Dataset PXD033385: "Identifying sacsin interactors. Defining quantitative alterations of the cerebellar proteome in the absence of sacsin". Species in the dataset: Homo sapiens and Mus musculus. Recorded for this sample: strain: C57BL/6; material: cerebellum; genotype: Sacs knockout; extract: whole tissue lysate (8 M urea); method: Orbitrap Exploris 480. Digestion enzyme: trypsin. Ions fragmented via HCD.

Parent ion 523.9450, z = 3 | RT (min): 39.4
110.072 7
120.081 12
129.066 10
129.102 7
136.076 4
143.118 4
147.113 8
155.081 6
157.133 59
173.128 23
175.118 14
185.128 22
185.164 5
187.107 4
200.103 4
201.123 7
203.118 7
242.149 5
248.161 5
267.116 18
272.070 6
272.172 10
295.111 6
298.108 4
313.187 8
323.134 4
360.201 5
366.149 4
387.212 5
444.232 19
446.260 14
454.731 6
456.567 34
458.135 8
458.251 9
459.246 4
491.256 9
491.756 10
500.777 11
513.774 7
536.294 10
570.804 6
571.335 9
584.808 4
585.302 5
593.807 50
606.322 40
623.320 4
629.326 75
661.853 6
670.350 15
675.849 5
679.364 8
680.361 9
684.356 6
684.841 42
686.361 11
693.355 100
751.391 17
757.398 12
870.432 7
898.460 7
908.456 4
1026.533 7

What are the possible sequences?
ALQAS[Formyl]ALNAWRGQR (prob. 90%)

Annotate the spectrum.
a2 at 157.133, y1 at 175.118, b2 at 185.128, internal QA at 200.103, internal LQ at 242.149, b3 at 313.187, y3 at 360.201, y6²⁺ at 387.212, y7²⁺ at 444.232, y8²⁺ at 500.777, y9²⁺ at 536.294, y10-H2O²⁺ at 584.808, y10²⁺ at 593.807, y11²⁺ at 629.326, y12-H2O²⁺ at 684.356, y12-NH3²⁺ at 684.841, y12²⁺ at 693.355, y7-NH3 at 870.432

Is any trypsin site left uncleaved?
missed=1; after R11.